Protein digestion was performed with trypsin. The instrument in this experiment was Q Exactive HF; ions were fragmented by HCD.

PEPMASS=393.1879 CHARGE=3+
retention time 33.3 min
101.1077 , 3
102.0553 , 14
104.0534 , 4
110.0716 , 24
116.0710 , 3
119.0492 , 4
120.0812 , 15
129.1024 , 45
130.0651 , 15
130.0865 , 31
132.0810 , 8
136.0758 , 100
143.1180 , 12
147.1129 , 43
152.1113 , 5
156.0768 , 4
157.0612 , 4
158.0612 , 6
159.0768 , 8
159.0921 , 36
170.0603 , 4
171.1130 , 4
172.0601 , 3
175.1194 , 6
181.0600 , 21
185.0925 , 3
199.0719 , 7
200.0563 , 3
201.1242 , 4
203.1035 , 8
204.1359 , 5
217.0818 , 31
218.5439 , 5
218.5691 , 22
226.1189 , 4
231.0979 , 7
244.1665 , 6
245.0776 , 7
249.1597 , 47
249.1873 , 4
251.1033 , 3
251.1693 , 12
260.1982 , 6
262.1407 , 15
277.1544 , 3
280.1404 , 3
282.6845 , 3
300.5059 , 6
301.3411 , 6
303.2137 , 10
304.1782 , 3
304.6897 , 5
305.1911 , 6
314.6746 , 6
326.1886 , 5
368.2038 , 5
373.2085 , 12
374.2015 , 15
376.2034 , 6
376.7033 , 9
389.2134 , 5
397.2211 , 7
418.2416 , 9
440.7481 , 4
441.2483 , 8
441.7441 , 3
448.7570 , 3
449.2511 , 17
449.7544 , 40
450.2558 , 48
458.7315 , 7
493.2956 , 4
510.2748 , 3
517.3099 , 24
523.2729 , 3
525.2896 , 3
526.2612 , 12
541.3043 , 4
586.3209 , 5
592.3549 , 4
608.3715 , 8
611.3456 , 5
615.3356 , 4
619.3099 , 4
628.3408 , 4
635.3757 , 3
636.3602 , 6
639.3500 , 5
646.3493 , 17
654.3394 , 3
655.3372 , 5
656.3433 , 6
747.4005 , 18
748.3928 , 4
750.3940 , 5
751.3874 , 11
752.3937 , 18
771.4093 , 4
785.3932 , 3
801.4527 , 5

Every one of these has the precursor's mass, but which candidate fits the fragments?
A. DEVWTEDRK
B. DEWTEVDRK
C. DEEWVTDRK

Best fit: B
Count the b and y ions that match: 5 for A, 9 for B and 5 for C.

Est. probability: 0.99
Identified fragments:
* 147.1129 = y1 +K
* 303.2137 = y2 +R
* 152.1113 = y2 2+
* 418.2416 = y3 +D
* 517.3099 = y4 +V
* 646.3493 = y5 +E
* 747.4005 = y6 +T
* 374.2015 = y6 2+
* 245.0776 = b2 +DE
* 129.1024 = y1-H2O
* 130.0865 = y1-NH3
* 628.3408 = y5-H2O
* 314.6746 = y5-H2O 2+
* 458.7315 = y7-NH3 2+
* 217.0818 = a2
* 101.1077 = immonium K
* 102.0553 = immonium E
* 159.0921 = immonium W